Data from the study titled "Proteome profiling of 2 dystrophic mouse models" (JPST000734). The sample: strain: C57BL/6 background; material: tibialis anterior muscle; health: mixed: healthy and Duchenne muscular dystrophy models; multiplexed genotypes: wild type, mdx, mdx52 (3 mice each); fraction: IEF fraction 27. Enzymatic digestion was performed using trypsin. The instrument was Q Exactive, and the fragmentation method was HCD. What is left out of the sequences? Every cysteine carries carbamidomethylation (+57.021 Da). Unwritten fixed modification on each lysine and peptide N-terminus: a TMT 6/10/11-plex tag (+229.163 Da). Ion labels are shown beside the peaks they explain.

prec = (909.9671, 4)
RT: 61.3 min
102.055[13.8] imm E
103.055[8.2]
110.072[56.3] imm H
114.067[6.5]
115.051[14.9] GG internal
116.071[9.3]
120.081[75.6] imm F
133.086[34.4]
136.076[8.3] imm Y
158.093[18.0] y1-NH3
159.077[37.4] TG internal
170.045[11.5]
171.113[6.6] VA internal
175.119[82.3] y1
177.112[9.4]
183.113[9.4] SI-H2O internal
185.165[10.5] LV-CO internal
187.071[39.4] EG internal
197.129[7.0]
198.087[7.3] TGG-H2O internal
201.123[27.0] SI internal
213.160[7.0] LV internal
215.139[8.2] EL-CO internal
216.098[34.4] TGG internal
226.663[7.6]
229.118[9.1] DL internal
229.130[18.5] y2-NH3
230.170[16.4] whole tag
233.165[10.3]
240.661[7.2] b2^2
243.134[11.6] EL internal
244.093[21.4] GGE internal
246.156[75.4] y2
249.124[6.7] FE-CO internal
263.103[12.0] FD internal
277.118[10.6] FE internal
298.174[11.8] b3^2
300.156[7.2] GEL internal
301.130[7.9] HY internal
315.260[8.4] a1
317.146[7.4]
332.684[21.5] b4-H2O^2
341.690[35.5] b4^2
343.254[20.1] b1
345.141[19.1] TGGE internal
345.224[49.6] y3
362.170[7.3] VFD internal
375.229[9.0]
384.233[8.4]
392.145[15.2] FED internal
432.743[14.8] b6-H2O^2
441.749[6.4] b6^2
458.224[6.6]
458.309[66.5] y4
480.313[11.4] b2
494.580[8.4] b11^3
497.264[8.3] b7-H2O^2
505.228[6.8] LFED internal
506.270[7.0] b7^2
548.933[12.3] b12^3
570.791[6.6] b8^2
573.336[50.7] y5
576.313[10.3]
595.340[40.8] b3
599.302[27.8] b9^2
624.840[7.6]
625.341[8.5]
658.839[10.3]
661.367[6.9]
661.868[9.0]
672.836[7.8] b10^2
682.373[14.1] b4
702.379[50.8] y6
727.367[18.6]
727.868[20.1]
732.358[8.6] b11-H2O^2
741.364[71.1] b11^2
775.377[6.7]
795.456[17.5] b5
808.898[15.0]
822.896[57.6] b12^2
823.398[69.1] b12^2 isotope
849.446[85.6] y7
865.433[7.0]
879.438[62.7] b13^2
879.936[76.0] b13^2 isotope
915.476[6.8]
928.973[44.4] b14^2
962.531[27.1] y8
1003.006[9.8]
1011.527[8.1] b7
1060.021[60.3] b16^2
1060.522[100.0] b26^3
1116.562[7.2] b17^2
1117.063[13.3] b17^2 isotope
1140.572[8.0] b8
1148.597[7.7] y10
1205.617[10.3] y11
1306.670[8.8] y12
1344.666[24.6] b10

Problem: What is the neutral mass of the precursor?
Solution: That works out to 3635.839 Da: (m/z − 1.00728) × 4.

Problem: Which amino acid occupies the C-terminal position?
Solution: Arginine, i.e. R.

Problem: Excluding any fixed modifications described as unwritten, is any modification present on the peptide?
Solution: None to report.

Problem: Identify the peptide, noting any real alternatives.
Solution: LHDSISEEGFHYLVFDLVTGGELFEDIVAR 99%

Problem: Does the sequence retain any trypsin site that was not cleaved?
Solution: No site was missed.

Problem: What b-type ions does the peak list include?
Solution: b1, b2, b3, b4, b5, b6, b7, b8, b9, b10, b11, b12, b13, b14, b16, b17 and b26.